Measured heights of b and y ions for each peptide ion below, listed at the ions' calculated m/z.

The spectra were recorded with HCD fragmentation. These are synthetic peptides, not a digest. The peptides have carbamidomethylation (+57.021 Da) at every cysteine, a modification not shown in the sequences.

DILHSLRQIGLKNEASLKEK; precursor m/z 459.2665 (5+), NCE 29
147.113 Th / 30 [y1]
202.127 Th / 27 [y5+++]
229.118 Th / 48 [b2]
240.134 Th / 9 [b4++]
259.171 Th / 6 [y4++]
276.155 Th / 12 [y2]
302.687 Th / 6 [y5++]
338.205 Th / 12 [y6++]
342.202 Th / 6 [b3]
349.533 Th / 6 [y9+++]
404.250 Th / 18 [y3]
482.272 Th / 9 [b8++]
523.796 Th / 12 [y9++]
538.814 Th / 6 [b9++]
539.974 Th / 18 [b14+++]
567.325 Th / 36 [b10++]
576.344 Th / 12 [y15+++]
604.366 Th / 36 [y5]
605.355 Th / 100 [y16+++]
608.848 Th / 9 [y11++]
623.867 Th / 21 [b11++]
651.041 Th / 30 [y17+++]
675.404 Th / 24 [y6]
804.446 Th / 9 [y7]
918.489 Th / 6 [y8]

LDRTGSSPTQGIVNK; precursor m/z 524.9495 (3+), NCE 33
147.113 Th / 17 [y1]
229.118 Th / 1 [b2]
261.156 Th / 40 [y2]
359.180 Th / 1 [b7++]
360.224 Th / 26 [y3]
385.219 Th / 6 [b3]
407.706 Th / 4 [b8++]
428.748 Th / 17 [y8++]
458.230 Th / 7 [b9++]
473.308 Th / 6 [y4]
530.330 Th / 55 [y5]
543.289 Th / 7 [b5]
544.291 Th / 1 [y11++]
550.770 Th / 5 [b11++]
630.321 Th / 25 [b6]
658.388 Th / 25 [y6]
717.353 Th / 100 [b7]
759.436 Th / 25 [y7]
814.405 Th / 2 [b8]
856.489 Th / 10 [y8]
915.453 Th / 10 [b9]
1100.533 Th / 6 [b11]

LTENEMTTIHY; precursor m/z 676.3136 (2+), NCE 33
182.081 Th / 78 [y1]
215.139 Th / 35 [b2]
319.140 Th / 100 [y2]
344.182 Th / 2 [b3]
432.224 Th / 18 [y3]
458.225 Th / 2 [b4]
533.272 Th / 19 [y4]
569.248 Th / 2 [y9++]
587.267 Th / 3 [b5]
634.320 Th / 39 [y5]
765.360 Th / 32 [y6]
894.403 Th / 13 [y7]
1008.445 Th / 34 [y8]
1137.488 Th / 24 [y9]
1238.536 Th / 11 [y10]